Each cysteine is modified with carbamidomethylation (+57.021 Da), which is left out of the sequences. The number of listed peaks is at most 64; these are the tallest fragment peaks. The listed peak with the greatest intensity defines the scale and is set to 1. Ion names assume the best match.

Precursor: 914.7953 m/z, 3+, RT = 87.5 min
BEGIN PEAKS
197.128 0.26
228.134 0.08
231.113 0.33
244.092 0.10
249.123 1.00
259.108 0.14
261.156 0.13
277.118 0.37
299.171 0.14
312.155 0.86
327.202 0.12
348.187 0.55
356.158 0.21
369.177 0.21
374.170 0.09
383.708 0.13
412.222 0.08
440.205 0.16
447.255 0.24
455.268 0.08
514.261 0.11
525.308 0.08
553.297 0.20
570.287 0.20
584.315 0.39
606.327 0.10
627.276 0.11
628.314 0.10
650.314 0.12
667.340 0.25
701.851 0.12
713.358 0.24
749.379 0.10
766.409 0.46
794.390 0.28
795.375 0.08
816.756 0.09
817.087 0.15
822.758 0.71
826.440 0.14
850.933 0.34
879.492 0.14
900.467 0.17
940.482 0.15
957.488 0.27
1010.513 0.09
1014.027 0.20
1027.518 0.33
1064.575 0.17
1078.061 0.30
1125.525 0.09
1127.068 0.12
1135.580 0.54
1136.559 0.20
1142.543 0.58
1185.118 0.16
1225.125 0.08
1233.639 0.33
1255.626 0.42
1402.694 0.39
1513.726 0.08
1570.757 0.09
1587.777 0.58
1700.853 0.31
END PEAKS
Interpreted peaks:
- 249.12: a(2)
- 312.16: int. PVD
- 822.76: y(23)+++
- 1142.54: y(10)
- 1587.78: y(14)
- 348.19: y(3)
- 1135.58: y(21)++
- 1255.63: y(11)
- 584.32: y(5)
- 1402.69: y(12)
- 277.12: b(2)
- 850.93: y(15)++
- 1027.52: y(9)
- 1233.64: y(23)++
- 1700.85: y(15)
- 1078.06: y(20)++
- 794.39: y(14)++
- 957.49: y(17)++
- 197.13: int. PV
- 447.26: y(4)
- 713.36: y(6)
- 356.16: b(3)-H2O
- 369.18: int. PVDG
- 1014.03: y(18)++
- 553.30: int. PVDGAL
- 900.47: y(16)++
- 1185.12: y(22)++
- 940.48: y(8)
- 259.11: b(2)-H2O
- 826.44: y(7)
- 299.17: int. ALN
- 261.16: y(2)
- 701.85: y(12)++
- 327.20: int. LNV
- 1127.07: y(21)-NH3++
- 627.28: b(6)-H2O
- 514.26: y(9)++
- 244.09: int. DGA
- 628.31: y(11)++
- 1125.53: y(10)-NH3
- 1570.76: y(14)-NH3
- 374.17: b(3)
- 1513.73: y(13)-NH3
- 1225.13: y(23)-NH3++
- 228.13: int. LN
Ranked matches:
* EFPVDGALNVLGQFLDSNLEHVSNK, 99%
Modified residues: none | Chemical formula: C122H188N32O40 | Explained intensity: 80% | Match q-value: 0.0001 | From protein: RRM domain-containing protein (PSYICH_LOCUS1090, A0A9P0G2U8) | Protein's organism: Psylliodes chrysocephalus | Order not fixed by the main ion series: E1-F2, G6-A7, G12-Q13, N24-K25

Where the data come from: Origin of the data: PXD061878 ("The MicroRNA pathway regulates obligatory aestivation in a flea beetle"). Sample species: Psylliodes chrysocephalus. Conditions of this sample: material: whole body, adult females (pool of 4). Proteolysis was carried out with trypsin. The peptide ions were fragmented by HCD; the mass spectrometer was Q Exactive.